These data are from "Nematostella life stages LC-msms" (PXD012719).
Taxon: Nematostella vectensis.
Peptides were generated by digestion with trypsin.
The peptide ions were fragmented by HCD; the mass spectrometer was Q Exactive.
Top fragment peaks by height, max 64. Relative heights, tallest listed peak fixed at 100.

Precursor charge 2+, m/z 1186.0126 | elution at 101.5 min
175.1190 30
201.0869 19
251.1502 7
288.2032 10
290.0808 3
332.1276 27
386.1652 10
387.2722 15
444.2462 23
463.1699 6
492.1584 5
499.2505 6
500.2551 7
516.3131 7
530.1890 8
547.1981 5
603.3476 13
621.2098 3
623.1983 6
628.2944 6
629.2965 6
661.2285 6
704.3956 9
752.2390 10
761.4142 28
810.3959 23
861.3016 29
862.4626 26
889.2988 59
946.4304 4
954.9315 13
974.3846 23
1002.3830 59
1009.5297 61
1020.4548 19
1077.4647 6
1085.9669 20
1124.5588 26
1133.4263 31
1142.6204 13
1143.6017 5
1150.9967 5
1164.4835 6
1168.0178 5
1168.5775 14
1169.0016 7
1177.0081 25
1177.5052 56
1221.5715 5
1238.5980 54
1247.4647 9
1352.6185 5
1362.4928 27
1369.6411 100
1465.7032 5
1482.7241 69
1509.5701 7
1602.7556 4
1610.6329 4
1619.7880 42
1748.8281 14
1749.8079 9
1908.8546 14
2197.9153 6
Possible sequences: {"AEMMC[Carbamidomethyl]EHLMNDFTGTSEVLR": "99%"}
Mods: carbamidomethylation on C5
Formula: C97H155N27O34S4
Calculated mass: 2370.0113 Da
Precursor error: -0.3 ppm
Cleavages seen: 18 of 19
Species: Nematostella vectensis
Precursor neutral mass: 2370.011 Da
Order taken from the database: A1-E2
What each peak is:
- 175.1190: y(1)
- 201.0869: b(2)
- 251.1502: int(HL)
- 288.2032: y(2)
- 290.0808: int(C[Carbamidomethyl]E)
- 332.1276: b(3)
- 387.2722: y(3)
- 463.1699: b(4)
- 516.3131: y(4)
- 603.3476: y(5)
- 623.1983: b(5)
- 704.3956: y(6)
- 752.2390: b(6)
- 761.4142: y(7)
- 810.3959: y(14)²⁺
- 861.3016: a(7)
- 862.4626: y(8)
- 889.2988: b(7)
- 954.9315: y(16)²⁺
- 974.3846: a(8)
- 1002.3830: b(8)
- 1009.5297: y(9)
- 1020.4548: y(17)²⁺
- 1077.4647: y(18)-NH3²⁺
- 1085.9669: y(18)²⁺
- 1124.5588: y(10)
- 1133.4263: b(9)
- 1177.0081: p-H2O²⁺
- 1177.5052: p-NH3²⁺
- 1221.5715: y(11)-NH3
- 1238.5980: y(11)
- 1247.4647: b(10)
- 1352.6185: y(12)-NH3
- 1362.4928: b(11)
- 1369.6411: y(12)
- 1465.7032: y(13)-NH3
- 1482.7241: y(13)
- 1509.5701: b(12)
- 1602.7556: y(14)-NH3
- 1619.7880: y(14)
- 1748.8281: y(15)
- 1908.8546: y(16)